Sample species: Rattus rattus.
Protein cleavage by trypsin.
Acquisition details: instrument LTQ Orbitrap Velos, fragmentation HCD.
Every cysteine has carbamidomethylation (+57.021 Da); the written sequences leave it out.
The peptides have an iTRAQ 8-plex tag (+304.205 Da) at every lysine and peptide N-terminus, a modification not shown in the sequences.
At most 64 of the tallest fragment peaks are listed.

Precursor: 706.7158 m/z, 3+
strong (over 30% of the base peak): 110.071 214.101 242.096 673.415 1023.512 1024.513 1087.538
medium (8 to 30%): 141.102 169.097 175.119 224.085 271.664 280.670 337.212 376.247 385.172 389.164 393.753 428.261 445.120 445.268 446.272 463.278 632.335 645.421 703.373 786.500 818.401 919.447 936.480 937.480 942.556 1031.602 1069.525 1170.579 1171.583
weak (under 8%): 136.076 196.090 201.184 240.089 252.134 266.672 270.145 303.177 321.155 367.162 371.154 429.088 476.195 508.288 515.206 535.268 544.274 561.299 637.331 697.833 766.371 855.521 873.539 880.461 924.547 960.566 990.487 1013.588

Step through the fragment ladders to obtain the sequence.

Precursor m/z = 706.7158, charge = 3+, neutral mass = 2117.126 Da.

We read the y series from the C-terminus, starting from water plus a proton (19.018):
y1 175.119: +156.101 = R
y 446.272: +271.153 = residues left unassigned
y 561.299: +115.027 = D
y 632.335: +71.036 = A
y 703.373: +71.038 = A
y 818.401: +115.028 = D
y 919.447: +101.046 = T
y 990.487: +71.040 = A
y 1087.538: +97.051 = P
Remainder from the last y ion to MH+: 1030.59 = residues left unassigned

b series (read from the N-terminus; start 1.007, a proton):
b1 376.247: +375.240 = A with the terminal +304.21
b2 463.278: +87.031 = S
b4 673.415: +210.137 = maybe L/I + P; order not shown
b5 786.500: +113.085 = L/I
b6 873.539: +87.039 = S
b7 960.566: +87.027 = S
b8 1031.602: +71.036 = A

Combined: AS(210.137 Da)LSSAPATDAAD(271.153 Da)R. These steps give only the mass of each gap. Leu and Ile weigh the same, so both are written L.

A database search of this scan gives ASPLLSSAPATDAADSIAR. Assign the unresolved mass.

210.137 Da is PL, whose residues add up to 210.137.
271.153 Da is SIA, whose residues add up to 271.153.
Its calculated mass is 2117.127 Da, and the precursor gives 2117.126.

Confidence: 0.99
Assignments: 141.102 is internal-AP-CO, 169.097 is internal-AP, 175.119 is y(1), 252.134 is internal-PAT-H2O, 270.145 is internal-PAT, 376.247 is b(1), 385.172 is internal-PATD, 428.261 is y(4)-H2O, 445.268 is b(2)-H2O, 446.272 is y(4), 463.278 is b(2), 535.268 is y(11)-H2O^2, 544.274 is y(11)^2, 561.299 is y(5), 632.335 is y(6), 645.421 is a(4), 673.415 is b(4), 703.373 is y(7), 786.500 is b(5), 818.401 is y(8), 855.521 is b(6)-H2O, 873.539 is b(6), 919.447 is y(9), 942.556 is b(7)-H2O, 960.566 is b(7), 990.487 is y(10), 1013.588 is b(8)-H2O, 1031.602 is b(8), 1069.525 is y(11)-H2O, 1087.538 is y(11)